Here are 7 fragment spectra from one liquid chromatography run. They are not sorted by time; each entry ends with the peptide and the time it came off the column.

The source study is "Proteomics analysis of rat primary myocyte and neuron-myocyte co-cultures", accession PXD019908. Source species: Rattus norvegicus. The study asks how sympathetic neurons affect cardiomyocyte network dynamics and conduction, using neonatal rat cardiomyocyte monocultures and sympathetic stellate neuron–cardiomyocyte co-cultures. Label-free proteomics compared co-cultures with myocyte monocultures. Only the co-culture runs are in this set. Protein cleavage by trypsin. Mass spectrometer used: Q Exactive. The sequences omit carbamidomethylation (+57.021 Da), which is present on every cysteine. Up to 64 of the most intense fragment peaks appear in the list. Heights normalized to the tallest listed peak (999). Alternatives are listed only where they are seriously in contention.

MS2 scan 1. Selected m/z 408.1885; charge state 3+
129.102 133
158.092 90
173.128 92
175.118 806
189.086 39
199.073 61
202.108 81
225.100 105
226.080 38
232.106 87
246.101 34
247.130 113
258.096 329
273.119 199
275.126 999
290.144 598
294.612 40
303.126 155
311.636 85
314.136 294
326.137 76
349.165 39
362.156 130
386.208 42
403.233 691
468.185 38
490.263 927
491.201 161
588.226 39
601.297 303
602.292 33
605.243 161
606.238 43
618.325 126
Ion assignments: 175.118 -> y(1) +R | 290.144 -> y(2) +D | 403.233 -> y(3) +L | 490.263 -> y(4) +S | 618.325 -> y(5) +Q | 275.126 -> b(2) +HH | 362.156 -> b(3) +S | 491.201 -> b(4) +E | 246.101 -> b(4)^2 | 605.243 -> b(5) +N | 303.126 -> b(5)^2 | 158.092 -> y(1)-NH3 | 273.119 -> y(2)-NH3 | 386.208 -> y(3)-NH3 | 601.297 -> y(5)-NH3 | 588.226 -> b(5)-NH3 | 294.612 -> b(5)-NH3^2 | 247.130 -> a(2) | 225.100 -> internal-HS | 468.185 -> internal-HSEN
Matches:
  HHSENQSLDR: near certain
Eluted at 20.5 min

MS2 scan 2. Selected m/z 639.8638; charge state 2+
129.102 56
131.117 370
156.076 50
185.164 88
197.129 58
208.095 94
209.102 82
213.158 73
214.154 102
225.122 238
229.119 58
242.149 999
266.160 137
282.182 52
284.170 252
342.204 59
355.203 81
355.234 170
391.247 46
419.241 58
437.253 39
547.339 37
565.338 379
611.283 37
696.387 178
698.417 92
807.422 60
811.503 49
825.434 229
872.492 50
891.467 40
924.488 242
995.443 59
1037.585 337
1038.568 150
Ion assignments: 284.170 -> y(2) +HK | 355.203 -> y(3) +A | 565.338 -> y(5) +PL | 696.387 -> y(6) +M | 825.434 -> y(7) +E | 924.488 -> y(8) +V | 1037.585 -> y(9) +L | 242.149 -> b(2) +LQ | 355.234 -> b(3) +L | 129.102 -> y(1)-H2O | 266.160 -> y(2)-H2O | 807.422 -> y(7)-H2O | 225.122 -> b(2)-NH3 | 214.154 -> a(2) | 185.164 -> internal-LV-CO | 209.102 -> internal-AH | 213.158 -> internal-LV | 229.119 -> internal-VE | 282.182 -> internal-PLA | 342.204 -> internal-LVE | 419.241 -> internal-PLAH
Matches:
  LQLVEMPLAHK: near certain
Eluted at 79.4 min

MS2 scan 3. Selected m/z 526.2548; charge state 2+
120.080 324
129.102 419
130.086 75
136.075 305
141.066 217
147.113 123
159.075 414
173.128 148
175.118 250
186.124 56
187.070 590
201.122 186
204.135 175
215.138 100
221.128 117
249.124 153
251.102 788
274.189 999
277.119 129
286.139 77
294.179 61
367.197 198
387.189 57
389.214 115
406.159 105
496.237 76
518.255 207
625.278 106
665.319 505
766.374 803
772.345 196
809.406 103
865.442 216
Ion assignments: 175.118 -> y(1) +R | 274.189 -> y(2) +V | 389.214 -> y(3) +D | 518.255 -> y(4) +E | 665.319 -> y(5) +F | 766.374 -> y(6) +T | 865.442 -> y(7) +V | 187.070 -> b(2) +GE | 286.139 -> b(3) +V | 387.189 -> b(4) +T | 159.075 -> a(2) | 173.128 -> internal-VT-CO | 201.122 -> internal-VT | 221.128 -> internal-TF-CO | 249.124 -> internal-TF | 277.119 -> internal-FE | 120.080 -> immonium F
Matches:
  GEVTFEDVR: near certain
Eluted at 58.0 min

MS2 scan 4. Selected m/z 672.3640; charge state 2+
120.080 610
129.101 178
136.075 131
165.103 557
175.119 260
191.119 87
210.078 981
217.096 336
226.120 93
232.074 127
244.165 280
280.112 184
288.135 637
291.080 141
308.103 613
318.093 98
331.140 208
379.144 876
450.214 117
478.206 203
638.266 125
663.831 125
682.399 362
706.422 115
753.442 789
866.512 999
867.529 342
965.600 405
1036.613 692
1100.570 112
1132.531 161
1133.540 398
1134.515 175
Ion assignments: 244.165 -> y(2) +PK | 682.399 -> y(6) | 753.442 -> y(7) +A | 866.512 -> y(8) +I | 965.600 -> y(9) +V | 1036.613 -> y(10) +A | 308.103 -> b(2) +FC | 379.144 -> b(3) +A | 478.206 -> b(4) +V | 1100.570 -> b(10) | 129.101 -> y(1)-H2O | 280.112 -> a(2) | 450.214 -> a(4) | 226.120 -> internal-PQ | 232.074 -> internal-CA | 331.140 -> internal-CAV | 120.080 -> immonium F
Matches:
  FCAVIAGRPQPK: near certain
Eluted at 51.6 min

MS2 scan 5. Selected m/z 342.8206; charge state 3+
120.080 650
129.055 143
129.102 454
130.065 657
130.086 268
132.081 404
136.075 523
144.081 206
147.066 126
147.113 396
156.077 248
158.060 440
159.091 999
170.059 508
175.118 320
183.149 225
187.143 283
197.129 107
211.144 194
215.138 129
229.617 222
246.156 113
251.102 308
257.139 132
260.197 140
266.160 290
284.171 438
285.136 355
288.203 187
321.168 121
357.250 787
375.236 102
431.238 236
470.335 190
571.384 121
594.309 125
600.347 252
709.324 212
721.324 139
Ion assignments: 147.113 -> y(1) +K | 284.171 -> y(2) +H | 431.238 -> y(3) +F | 594.309 -> y(4) +Y | 709.324 -> y(5) +D | 129.102 -> y(1)-H2O | 130.086 -> y(1)-NH3 | 266.160 -> y(2)-H2O | 120.080 -> immonium F | 136.075 -> immonium Y | 159.091 -> immonium W
Matches:
  MWDYFHK: near certain
Eluted at 67.8 min

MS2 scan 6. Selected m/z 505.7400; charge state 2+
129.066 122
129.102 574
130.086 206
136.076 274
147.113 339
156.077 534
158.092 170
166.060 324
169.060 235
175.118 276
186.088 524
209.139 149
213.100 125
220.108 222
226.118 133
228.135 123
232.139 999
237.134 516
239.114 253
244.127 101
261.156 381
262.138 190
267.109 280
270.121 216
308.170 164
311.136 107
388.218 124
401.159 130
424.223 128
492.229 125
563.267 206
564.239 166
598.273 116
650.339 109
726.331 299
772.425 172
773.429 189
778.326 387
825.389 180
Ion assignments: 147.113 -> y(1) +K | 262.138 -> y(2) +D | 492.229 -> y(4) +TE | 563.267 -> y(5) +A | 726.331 -> y(6) +Y | 825.389 -> y(7) +V | 186.088 -> b(2) +GQ | 129.102 -> y(1)-H2O | 130.086 -> y(1)-NH3 | 244.127 -> y(2)-H2O | 169.060 -> b(2)-NH3 | 158.092 -> a(2) | 136.076 -> immonium Y
Matches:
  GQVYATEDK: near certain
Eluted at 30.0 min

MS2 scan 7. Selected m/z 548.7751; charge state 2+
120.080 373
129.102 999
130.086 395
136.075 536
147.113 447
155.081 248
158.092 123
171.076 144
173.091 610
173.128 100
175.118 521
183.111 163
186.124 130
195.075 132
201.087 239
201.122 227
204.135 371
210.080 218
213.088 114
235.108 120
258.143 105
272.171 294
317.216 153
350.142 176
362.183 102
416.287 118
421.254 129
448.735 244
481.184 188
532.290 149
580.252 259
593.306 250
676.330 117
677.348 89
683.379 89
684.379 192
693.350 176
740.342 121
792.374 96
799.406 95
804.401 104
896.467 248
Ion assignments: 147.113 -> y(1) +K | 204.135 -> y(2) +G | 317.216 -> y(3) +L | 416.287 -> y(4) +V | 684.379 -> y(6) +HM | 799.406 -> y(7) +D | 896.467 -> y(8) +P | 448.735 -> y(8)^2 | 201.087 -> b(2) +AE | 129.102 -> y(1)-H2O | 130.086 -> y(1)-NH3 | 186.124 -> y(2)-H2O | 173.091 -> a(2) | 350.142 -> internal-PDH | 481.184 -> internal-PDHM | 580.252 -> internal-PDHMV
Matches:
  AEPDHMVLGK: near certain
Eluted at 46.9 min